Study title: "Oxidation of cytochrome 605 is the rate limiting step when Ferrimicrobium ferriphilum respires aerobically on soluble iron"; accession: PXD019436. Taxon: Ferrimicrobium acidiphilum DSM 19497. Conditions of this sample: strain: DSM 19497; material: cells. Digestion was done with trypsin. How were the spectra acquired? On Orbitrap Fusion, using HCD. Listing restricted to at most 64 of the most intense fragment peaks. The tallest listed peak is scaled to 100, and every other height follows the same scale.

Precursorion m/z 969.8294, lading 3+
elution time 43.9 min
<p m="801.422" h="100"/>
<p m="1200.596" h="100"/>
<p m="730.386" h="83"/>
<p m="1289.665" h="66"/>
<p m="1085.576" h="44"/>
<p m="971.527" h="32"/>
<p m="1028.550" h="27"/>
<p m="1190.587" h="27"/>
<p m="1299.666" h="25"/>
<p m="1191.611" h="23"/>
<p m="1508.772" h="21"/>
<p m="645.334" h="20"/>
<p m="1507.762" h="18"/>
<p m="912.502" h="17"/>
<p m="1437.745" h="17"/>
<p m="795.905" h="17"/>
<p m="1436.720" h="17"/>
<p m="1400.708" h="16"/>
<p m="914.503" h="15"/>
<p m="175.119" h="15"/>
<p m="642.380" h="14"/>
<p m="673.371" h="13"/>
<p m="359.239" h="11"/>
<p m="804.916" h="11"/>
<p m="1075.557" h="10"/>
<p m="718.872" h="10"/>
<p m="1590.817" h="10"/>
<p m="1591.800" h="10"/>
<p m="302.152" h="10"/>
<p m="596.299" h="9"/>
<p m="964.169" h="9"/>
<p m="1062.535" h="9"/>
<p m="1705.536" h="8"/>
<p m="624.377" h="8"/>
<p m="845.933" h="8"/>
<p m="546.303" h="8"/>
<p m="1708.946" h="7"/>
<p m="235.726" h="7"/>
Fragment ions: 175.119 = y1; 359.239 = y3; 673.371 = y6; 730.386 = y7; 801.422 = y8; 914.503 = y9; 971.527 = y10; 1028.550 = y11; 1085.576 = y12; 1200.596 = y13; 1299.666 = y14; 1400.708 = y15; 912.502 = b8; 1075.557 = b9; 1190.587 = b10; 1289.665 = b11; 645.334 = b11++; 1436.720 = b12; 718.872 = b12++; 1507.762 = b13; 804.916 = b14++; 1590.817 = b14-H2O; 1591.800 = b14-NH3; 795.905 = b14-H2O++; 845.933 = b15-NH3++; 1508.772 = b13 iso1
Shortlist:
- KVVELDEVYDVFATVDGGGIAGQADAIR [confident, 99%]
Mods: none
Chemical formula: C128H203N33O44
Theoretical neutral mass: 2906.4662 Da
Explained intensity: 85%
Bond coverage: 17 of 27
Precursor neutral mass: 2906.466 Da
Peptide ends: one end was not made by the enzyme
Order taken from the database: K1-V8, Q23-D25, A26-I27